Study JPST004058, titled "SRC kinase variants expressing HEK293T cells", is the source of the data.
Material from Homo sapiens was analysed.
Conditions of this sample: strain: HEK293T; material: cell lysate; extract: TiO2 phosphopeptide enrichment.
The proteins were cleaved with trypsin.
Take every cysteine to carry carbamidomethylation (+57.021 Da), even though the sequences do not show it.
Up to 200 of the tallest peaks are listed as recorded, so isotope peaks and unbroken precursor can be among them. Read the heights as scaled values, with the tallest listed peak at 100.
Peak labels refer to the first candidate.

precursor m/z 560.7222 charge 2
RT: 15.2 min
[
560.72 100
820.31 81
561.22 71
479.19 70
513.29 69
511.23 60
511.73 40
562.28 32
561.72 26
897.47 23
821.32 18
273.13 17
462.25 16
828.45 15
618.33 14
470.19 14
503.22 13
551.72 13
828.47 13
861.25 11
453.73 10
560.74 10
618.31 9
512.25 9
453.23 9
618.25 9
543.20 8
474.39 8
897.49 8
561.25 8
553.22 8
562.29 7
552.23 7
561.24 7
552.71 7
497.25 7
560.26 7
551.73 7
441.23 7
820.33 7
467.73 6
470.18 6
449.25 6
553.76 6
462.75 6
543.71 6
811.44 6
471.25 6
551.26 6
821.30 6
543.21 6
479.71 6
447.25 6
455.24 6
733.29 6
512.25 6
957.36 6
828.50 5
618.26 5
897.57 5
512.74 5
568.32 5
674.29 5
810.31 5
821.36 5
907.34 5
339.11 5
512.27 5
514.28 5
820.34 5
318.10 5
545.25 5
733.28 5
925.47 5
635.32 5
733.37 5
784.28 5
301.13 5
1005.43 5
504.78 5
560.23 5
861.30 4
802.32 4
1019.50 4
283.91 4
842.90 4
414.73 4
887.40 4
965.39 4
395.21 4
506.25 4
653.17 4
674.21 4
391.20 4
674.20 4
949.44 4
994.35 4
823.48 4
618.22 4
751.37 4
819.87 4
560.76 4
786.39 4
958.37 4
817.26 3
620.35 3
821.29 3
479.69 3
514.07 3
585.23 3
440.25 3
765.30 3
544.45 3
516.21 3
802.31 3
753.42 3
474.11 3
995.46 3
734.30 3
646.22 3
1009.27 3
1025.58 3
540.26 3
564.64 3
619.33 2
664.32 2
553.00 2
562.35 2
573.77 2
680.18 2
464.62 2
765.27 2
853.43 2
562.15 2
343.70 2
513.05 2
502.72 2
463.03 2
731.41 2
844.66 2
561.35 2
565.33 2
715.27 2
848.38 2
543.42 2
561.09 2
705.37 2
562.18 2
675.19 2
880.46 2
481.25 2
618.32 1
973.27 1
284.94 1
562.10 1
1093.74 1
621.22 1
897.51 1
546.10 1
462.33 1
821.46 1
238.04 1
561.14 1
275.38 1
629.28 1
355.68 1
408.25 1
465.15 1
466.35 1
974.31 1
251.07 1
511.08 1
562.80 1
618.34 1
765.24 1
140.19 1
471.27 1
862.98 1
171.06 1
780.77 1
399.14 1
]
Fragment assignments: 503.22: y(3); 618.25: y(4); 733.28: y(5); 820.31: y(6); 957.36: y(7); 479.19: y(7)^2+; 301.13: b(2); 618.22: b(5); 861.25: b(6); 715.27: y(5)-18; 802.31: y(6)-18; 470.19: y(7)-18^2+; 273.13: a(2); 551.72: precursor-18^2+; 560.72: precursor^2+; 479.69: y(7)^2+ M+1; 958.37: y(7) M+1
Top candidate: YHSDDY[+79.9663]IK
Conf.: secure, 99%
Modifications: phosphorylation on Y6
Explained intensity: 27%
Bond coverage: 6 of 7
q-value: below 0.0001
Source protein: Histone deacetylase 1 (HDAC1, Q13547)
Residues: 67-74
Measured neutral mass: 1119.430 Da